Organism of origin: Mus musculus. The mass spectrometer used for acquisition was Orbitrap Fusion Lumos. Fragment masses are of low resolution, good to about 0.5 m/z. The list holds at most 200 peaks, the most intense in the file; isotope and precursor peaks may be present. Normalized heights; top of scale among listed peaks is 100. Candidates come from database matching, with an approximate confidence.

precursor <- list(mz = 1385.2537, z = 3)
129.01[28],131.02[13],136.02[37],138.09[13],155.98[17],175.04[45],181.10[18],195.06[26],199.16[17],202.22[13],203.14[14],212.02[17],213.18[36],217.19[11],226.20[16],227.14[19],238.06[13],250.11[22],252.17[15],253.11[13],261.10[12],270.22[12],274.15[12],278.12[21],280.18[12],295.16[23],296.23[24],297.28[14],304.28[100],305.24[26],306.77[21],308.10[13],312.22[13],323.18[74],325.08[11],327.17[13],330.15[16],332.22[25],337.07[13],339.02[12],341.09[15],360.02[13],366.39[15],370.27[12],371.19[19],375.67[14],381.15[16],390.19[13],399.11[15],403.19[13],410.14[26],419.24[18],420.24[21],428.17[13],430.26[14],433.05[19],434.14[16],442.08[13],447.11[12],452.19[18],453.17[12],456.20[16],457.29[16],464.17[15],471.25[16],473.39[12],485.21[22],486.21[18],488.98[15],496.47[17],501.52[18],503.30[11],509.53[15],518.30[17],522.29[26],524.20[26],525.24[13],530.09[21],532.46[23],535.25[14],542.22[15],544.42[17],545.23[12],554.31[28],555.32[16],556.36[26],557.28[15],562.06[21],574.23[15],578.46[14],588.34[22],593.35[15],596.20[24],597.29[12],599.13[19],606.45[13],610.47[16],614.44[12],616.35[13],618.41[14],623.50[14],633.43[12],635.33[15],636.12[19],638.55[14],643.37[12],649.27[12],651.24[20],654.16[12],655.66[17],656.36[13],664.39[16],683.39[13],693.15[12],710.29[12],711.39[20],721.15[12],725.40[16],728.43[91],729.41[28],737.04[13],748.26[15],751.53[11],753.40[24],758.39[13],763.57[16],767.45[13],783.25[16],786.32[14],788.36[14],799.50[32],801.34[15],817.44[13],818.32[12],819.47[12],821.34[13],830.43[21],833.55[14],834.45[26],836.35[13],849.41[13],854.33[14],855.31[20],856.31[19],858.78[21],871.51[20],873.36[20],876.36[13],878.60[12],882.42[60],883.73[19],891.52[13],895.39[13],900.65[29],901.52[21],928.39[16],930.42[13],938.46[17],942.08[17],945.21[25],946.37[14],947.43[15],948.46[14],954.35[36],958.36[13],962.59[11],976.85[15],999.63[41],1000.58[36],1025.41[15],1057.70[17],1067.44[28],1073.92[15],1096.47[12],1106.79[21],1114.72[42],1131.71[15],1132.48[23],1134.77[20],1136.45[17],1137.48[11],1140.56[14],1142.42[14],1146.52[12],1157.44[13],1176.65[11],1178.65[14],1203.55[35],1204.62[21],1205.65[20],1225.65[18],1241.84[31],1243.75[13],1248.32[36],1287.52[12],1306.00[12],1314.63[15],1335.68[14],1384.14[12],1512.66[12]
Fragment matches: none made
Potential peptides: unknown